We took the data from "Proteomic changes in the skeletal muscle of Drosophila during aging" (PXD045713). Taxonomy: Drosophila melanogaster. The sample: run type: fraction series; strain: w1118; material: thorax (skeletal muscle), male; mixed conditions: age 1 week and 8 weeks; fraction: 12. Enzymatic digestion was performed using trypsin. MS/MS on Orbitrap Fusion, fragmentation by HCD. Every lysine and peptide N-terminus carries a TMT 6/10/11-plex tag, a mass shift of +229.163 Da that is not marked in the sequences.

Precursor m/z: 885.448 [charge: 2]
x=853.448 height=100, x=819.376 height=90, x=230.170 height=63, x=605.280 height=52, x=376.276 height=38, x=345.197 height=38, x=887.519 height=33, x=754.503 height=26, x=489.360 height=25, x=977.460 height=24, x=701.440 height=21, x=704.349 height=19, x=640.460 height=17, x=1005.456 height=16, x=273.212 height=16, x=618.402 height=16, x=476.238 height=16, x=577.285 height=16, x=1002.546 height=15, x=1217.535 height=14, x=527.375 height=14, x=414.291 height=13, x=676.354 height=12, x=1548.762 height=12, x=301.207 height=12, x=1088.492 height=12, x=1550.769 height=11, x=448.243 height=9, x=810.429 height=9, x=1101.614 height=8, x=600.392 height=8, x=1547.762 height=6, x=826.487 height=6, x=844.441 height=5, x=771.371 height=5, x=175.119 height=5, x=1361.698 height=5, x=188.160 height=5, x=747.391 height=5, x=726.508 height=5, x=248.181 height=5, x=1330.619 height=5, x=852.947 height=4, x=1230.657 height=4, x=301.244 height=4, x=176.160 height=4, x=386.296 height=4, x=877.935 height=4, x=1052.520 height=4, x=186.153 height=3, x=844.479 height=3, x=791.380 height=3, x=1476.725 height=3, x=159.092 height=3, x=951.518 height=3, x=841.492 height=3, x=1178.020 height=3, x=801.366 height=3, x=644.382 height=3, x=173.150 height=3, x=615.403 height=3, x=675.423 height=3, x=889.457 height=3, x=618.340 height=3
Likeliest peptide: DMEVDWM[Oxidation]ELK - firm, 99%
Monoisotopic mass: 1768.8781 Da
Bond coverage: 9 of 9
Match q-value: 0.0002
Protein match: Calpain-A (CalpA, Q11002)
Order not shown by the fragments: none
Labelled peaks: y(1) at 376.276 | y(2) at 489.360 | y(3) at 618.402 | y(5) at 951.518 | b(1) at 345.197 | b(2) at 476.238 | b(3) at 605.280 | b(4) at 704.349 | b(5) at 819.376 | b(6) at 1005.456 | y(3)-H2O at 600.392 | y(4)-CH4SO at 701.440 | y(5)-CH4SO at 887.519 | y(6)-CH4SO at 1002.546 | y(7)-CH4SO at 1101.614 | y(8)-CH4SO at 1230.657 | y(9)-CH4SO at 1361.698 | b(5)-H2O at 801.366 | b(7)-CH4SO at 1088.492 | b(8)-CH4SO at 1217.535 | b(9)-CH4SO at 1330.619 | a(2) at 448.243 | a(3) at 577.285 | a(4) at 676.354 | a(5) at 791.380 | a(6) at 977.460 | prec-CH4SO²⁺ at 853.448 | immonium W at 159.092 | whole tag at 230.170